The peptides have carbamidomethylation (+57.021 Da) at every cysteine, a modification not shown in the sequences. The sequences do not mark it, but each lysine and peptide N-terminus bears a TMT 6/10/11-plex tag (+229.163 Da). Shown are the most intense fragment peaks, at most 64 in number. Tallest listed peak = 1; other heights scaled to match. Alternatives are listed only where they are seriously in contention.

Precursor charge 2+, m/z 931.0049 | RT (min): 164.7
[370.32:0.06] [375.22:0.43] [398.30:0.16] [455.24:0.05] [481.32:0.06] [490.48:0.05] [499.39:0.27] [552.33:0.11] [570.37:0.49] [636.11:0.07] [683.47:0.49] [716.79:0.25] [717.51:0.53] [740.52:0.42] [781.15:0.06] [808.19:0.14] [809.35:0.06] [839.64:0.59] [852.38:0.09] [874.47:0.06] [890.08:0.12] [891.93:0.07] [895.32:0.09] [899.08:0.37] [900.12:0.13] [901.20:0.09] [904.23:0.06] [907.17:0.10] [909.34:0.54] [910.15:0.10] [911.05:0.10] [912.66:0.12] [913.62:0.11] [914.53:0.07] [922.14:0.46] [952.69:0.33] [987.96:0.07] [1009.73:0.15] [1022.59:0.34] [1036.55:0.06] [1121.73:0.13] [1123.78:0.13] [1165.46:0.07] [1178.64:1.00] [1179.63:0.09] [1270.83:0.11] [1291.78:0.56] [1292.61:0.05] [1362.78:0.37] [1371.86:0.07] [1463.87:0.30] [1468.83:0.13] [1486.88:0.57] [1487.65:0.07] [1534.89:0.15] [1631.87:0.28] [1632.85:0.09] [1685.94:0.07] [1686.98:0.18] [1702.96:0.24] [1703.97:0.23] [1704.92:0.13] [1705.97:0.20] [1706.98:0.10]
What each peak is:
375.22 y3 +AER
490.48 y4 +D
852.38 y7 +NFT
909.34 y8 +G
455.24 y8++
1022.59 y9 +I
1121.73 y10 +V
1178.64 y11 +G
1291.78 y12 +I
1362.78 y13 +A
1463.87 y14 +T
1534.89 y15 +A
398.30 b2 +PA
499.39 b3 +T
570.37 b4 +A
683.47 b5 +I
740.52 b6 +G
839.64 b7 +V
952.69 b8 +I
1009.73 b9 +G
1123.78 b10 +N
1270.83 b11 +F
1371.86 b12 +T
1486.88 b13 +D
1686.98 b15 +AE
481.32 b3-H2O
1468.83 b13-H2O
370.32 a2
552.33 b4-H2O or y10-H2O++
922.14 p-H2O++
910.15 y8 isotope
1179.63 y11 isotope
1292.61 y12 isotope
Peptide call: PATAIGVIGNFTDAER
Probability: 0.99
Modifications: only the fixed ones
Elemental formula: C79[13C]4H134N21[15N]O26
Calculated mass: 1859.9944 Da
Precursor mass error: +0.4 ppm
Backbone bonds with an ion: 14 of 15
Neutral mass: 1859.995 Da
Residues the ladder does not order: A14-E15

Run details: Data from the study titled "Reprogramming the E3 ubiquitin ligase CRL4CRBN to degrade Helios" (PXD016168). The sample was taken from Homo sapiens. Sample details: run type: fraction series; strain: Jurkat; material: cells; health: T-cell acute lymphoblastic leukemia cell line; time: 4 hours; tmt channels: vehicle (DMSO) x3, ALV1 1 µM, ALV2 1 µM; fraction: 21. Cleaved with trypsin. How were the spectra acquired? On Orbitrap Fusion Lumos, using CID. MS2 resolution: low (0.5 m/z tolerance).